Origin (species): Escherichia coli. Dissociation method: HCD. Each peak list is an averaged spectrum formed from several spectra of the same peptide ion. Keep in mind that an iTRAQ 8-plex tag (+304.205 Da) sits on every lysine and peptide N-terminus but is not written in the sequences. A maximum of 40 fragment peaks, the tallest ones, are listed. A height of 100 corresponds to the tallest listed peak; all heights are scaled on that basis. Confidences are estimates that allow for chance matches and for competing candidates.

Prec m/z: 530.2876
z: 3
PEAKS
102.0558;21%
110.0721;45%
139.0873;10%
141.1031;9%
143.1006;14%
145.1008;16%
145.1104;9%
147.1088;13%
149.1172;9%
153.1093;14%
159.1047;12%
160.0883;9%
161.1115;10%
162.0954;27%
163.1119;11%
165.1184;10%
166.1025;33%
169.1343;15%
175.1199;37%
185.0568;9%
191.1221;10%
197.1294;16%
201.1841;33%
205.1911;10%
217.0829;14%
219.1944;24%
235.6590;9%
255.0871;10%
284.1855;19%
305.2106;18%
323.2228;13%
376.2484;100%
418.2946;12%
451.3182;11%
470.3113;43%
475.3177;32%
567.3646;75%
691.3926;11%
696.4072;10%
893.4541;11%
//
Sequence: AVTDSDEPPVVR
Probability: 99%
Modifications: only the fixed ones; Molecular formula: C61[13C]7H113N18[15N]O24; Theoretical neutral mass: 1587.8411 Da; Explained intensity: 53%; Bond coverage: 7 of 11; Source protein: Tryptophan--tRNA ligase (trpS, P00954); Protein's organism: Escherichia coli; Residues the ladder does not order: T3-D4, S5-D6, P9-V11
What each peak is:
376.2484,b(1)
567.3646,y(5)
470.3113,y(4)
175.1199,y(1)
475.3177,b(2)
102.0558,immonium E
284.1855,y(5)++
305.2106,cleaved tag
197.1294,int PV
169.1343,int PV-CO
217.0829,int TD
691.3926,b(4)
893.4541,b(6)
696.4072,y(6)
235.6590,y(4)++